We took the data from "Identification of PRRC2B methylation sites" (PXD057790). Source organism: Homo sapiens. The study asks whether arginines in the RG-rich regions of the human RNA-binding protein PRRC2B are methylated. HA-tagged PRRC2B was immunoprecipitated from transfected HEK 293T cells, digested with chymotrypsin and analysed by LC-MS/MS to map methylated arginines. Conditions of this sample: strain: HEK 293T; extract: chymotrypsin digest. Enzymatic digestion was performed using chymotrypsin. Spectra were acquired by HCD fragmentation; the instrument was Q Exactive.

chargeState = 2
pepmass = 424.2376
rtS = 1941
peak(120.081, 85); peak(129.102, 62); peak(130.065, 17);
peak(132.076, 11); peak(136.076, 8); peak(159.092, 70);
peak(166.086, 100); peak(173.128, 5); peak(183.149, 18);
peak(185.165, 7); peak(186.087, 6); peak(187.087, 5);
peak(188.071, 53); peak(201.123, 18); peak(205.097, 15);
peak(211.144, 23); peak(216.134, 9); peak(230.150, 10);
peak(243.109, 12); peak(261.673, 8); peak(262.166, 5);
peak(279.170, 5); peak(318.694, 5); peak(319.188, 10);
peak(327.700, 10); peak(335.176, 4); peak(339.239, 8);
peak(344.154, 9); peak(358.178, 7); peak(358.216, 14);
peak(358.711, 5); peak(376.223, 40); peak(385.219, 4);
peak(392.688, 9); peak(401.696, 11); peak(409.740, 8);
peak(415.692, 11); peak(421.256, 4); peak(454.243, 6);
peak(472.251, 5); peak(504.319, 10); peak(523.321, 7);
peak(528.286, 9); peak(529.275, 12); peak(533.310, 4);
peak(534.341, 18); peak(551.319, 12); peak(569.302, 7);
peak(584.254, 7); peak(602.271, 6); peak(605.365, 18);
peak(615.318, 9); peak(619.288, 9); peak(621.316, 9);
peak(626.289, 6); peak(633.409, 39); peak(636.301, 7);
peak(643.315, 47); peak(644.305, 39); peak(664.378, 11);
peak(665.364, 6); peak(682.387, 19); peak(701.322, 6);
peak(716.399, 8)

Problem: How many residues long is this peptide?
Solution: It contains 8 residues.

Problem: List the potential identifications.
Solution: GGQTKPIF, firm

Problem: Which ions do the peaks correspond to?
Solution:
mz,ion
166.086,y1
279.170,y2
376.223,y3
504.319,y4
605.365,y5
243.109,b3
344.154,b4
472.251,b5
569.302,b6
682.387,b7
716.399,y6-NH3
454.243,b5-H2O
664.378,b7-H2O
665.364,b7-NH3
339.239,int KPI
120.081,imm F

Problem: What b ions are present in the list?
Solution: b3, b4, b5, b6 and b7.